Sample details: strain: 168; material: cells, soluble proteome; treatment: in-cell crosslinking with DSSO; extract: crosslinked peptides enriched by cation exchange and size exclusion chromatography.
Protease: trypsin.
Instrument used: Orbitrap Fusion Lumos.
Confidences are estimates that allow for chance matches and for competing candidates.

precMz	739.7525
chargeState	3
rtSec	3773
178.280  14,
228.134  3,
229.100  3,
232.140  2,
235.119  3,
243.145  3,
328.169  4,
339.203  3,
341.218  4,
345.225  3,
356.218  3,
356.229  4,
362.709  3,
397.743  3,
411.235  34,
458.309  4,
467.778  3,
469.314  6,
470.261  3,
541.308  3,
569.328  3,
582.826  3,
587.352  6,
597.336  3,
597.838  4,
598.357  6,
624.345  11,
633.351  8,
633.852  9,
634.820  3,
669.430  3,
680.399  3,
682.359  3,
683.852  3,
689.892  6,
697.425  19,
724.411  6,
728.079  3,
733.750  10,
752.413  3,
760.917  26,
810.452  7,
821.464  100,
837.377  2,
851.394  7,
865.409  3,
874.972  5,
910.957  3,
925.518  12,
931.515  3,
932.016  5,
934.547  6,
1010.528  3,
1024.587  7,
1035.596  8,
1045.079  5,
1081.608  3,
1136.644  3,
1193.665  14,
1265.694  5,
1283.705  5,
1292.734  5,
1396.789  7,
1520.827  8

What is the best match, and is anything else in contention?
KNLIEVPMVGTTIPHEIIGR (99%)

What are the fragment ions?
228.134: internal NL, 229.100: internal PM, 232.140: y2, 235.119: internal PH, 243.145: b2, 328.169: internal VPM, 339.203: b3-17, 341.218: internal NLI, 345.225: y3, 356.218: internal LIE, 356.229: b3, 362.709: y6(2+), 397.743: b7(2+), 411.235: y7(2+), 458.309: y4, 467.778: y8(2+), 469.314: b4, 470.261: internal NLIE, 541.308: b10(2+), 582.826: b11-18(2+), 587.352: y5, 597.336: y11(2+), 597.838: y11(2+) iso1, 598.357: b5, 633.351: b12-18(2+), 633.852: b12-18(2+) iso1, 669.430: a6, 680.399: b6-17, 689.892: b13-18(2+), 697.425: b6, 724.411: y6, 733.750: p-18(3+), 760.917: y14(2+), 810.452: y15(2+), 821.464: y7, 874.972: y16(2+), 925.518: b8, 931.515: y17(2+), 932.016: y17(2+) iso1, 934.547: y8, 1024.587: b9, 1035.596: y9, 1045.079: y19(2+), 1081.608: b10, 1136.644: y10, 1193.665: y11, 1265.694: b12-18, 1283.705: b12, 1292.734: y12, 1396.789: b13, 1520.827: y14